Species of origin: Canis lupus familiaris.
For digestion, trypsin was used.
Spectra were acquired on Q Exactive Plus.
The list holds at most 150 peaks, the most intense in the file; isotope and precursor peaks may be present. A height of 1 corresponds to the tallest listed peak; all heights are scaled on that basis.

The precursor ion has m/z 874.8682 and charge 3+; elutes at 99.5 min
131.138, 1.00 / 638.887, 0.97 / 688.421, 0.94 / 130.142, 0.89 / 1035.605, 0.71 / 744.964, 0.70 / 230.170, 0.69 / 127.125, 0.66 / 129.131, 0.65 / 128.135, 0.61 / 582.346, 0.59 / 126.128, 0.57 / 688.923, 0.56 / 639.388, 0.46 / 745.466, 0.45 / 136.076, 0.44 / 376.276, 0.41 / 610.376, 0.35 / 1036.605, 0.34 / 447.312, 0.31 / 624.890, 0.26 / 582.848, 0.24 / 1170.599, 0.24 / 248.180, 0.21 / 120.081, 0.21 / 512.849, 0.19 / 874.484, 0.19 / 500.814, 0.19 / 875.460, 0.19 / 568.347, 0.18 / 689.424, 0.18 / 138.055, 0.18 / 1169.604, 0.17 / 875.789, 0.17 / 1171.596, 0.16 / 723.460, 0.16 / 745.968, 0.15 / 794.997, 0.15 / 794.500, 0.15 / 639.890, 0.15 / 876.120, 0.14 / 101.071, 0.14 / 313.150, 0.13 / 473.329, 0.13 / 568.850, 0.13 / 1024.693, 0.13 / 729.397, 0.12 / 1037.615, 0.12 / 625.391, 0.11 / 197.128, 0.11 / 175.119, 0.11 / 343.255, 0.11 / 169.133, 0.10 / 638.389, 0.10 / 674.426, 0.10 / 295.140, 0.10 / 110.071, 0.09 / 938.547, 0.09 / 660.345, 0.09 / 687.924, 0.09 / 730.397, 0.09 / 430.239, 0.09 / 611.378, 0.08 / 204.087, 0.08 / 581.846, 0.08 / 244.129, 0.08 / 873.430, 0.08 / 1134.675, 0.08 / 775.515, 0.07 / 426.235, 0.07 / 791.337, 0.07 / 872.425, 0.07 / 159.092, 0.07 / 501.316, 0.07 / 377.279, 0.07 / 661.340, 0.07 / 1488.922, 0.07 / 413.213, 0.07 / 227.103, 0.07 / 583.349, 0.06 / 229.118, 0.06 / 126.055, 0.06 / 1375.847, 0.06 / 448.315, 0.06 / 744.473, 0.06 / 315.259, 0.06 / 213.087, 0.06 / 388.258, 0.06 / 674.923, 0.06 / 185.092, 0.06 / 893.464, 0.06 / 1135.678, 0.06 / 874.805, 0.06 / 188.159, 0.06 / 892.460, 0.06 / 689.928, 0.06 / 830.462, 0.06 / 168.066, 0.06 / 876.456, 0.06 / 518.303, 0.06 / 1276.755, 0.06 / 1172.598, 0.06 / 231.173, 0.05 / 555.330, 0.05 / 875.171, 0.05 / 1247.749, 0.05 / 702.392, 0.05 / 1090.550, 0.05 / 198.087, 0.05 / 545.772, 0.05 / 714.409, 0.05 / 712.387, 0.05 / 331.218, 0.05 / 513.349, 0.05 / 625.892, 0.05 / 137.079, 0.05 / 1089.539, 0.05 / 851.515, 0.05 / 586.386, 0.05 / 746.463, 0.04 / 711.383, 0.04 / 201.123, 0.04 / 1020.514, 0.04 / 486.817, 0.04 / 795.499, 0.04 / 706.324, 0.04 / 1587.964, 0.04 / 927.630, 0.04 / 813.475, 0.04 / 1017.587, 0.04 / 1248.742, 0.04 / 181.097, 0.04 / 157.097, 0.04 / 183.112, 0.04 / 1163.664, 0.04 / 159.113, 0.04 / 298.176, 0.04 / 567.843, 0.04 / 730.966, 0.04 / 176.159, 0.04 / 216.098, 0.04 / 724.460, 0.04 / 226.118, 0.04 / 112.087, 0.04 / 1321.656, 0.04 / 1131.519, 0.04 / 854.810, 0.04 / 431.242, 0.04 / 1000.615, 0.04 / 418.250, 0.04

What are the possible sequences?
(tmt)-TSK(tmt)PQYLVLVPSQLYAK(tmt)
Certainty: 99%

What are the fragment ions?
101.071: Q immonium, 126.128: reporter ion, 127.125: reporter ion, 128.135: reporter ion, 129.131: reporter ion, 130.142: reporter ion, 131.138: reporter ion, 136.076: Y immonium, 137.079: Y immonium isotope, 157.097: PS-CO internal, 169.133: VP-CO internal, 185.092: PS internal, 197.128: VP internal, 198.087: SQ-H2O internal, 216.098: SQ internal, 226.118: PQ internal, 230.170: whole tag, 231.173: whole tag isotope, 295.140: PSQ-H2O internal, 313.150: PSQ internal, 331.218: b(1)+, 376.276: y(1)+, 377.279: y(1)+ isotope, 388.258: b(3)++, 418.250: b(2)+, 426.235: PSQL internal, 447.312: y(2)+, 448.315: y(2)+ isotope, 500.814: b(5)++, 501.316: b(5)++ isotope, 518.303: y(7)++, 567.843: y(8)++, 582.346: b(6)++, 582.848: b(6)++ isotope, 583.349: b(6)++ 2nd isotope, 610.376: y(3)+, 611.378: y(3)+ isotope, 638.887: b(7)++, 639.388: b(7)++ isotope, 639.890: b(7)++ 2nd isotope, 688.421: b(8)++, 688.923: b(8)++ isotope, 689.424: b(8)++ 2nd isotope, 689.928: b(8)++ 3rd isotope, 723.460: y(4)+, 724.460: y(4)+ isotope, 744.964: b(9)++, 745.466: b(9)++ isotope, 745.968: b(9)++ 2nd isotope, 746.463: b(9)++ 3rd isotope, 775.515: b(3)+, 794.500: b(10)++, 794.997: b(10)++ isotope, 795.499: b(10)++ 2nd isotope, 851.515: y(5)+, 938.547: y(6)+, 1000.615: b(5)+, 1017.587: y(7)-H2O+, 1035.605: y(7)+, 1036.605: y(7)+ isotope, 1037.615: y(7)+ 2nd isotope, 1134.675: y(8)+, 1135.678: y(8)+ isotope, 1247.749: y(9)+, 1248.742: y(9)+ isotope, 1276.755: b(7)+, 1375.847: b(8)+, 1488.922: b(9)+

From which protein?
Pregnancy zone protein-like (LOC611458, A0A8P0NTM6), residues 25 to 41; it is shared, with other genes numbering 1.